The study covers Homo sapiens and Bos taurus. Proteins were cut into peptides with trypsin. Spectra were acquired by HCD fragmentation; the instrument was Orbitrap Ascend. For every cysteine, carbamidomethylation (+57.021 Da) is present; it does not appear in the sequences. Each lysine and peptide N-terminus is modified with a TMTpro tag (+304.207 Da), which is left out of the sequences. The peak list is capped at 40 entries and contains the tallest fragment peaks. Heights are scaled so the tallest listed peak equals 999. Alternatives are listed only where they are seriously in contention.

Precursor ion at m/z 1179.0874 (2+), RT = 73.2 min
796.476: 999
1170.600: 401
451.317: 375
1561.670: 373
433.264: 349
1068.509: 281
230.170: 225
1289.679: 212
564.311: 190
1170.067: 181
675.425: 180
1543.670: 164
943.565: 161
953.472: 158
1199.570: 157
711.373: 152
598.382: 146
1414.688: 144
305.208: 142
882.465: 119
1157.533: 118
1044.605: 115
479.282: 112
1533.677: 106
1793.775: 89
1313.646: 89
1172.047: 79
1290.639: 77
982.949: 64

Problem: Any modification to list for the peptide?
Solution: No, none to report.

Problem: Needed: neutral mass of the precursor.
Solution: Subtract 1.00728 from the m/z and multiply the result by 2: 2356.160 Da.

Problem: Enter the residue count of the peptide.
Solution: It contains 15 residues.

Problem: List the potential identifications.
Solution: QMFGNADMNTFPTFK
Certainty: near certain

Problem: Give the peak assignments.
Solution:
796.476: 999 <y4>
1170.600: 401 <precursor-NH3²⁺>
451.317: 375 <y1>
1561.670: 373 <b11>
433.264: 349 <b1>
1068.509: 281 <b7>
230.170: 225 <?>
1289.679: 212 <y8>
564.311: 190 <b2>
1170.067: 181 <precursor-H2O²⁺>
675.425: 180 <?>
1543.670: 164 <b11-H2O>
943.565: 161 <y5>
953.472: 158 <b6>
1199.570: 157 <b8>
711.373: 152 <b3>
598.382: 146 <y2>
1414.688: 144 <?>
305.208: 142 <?>
882.465: 119 <?>
1157.533: 118 <?>
1044.605: 115 <y6>
479.282: 112 <?>
1533.677: 106 <?>
1793.775: 89 <?>
1313.646: 89 <?>
1172.047: 79 <?>
1290.639: 77 <?>
982.949: 64 <?>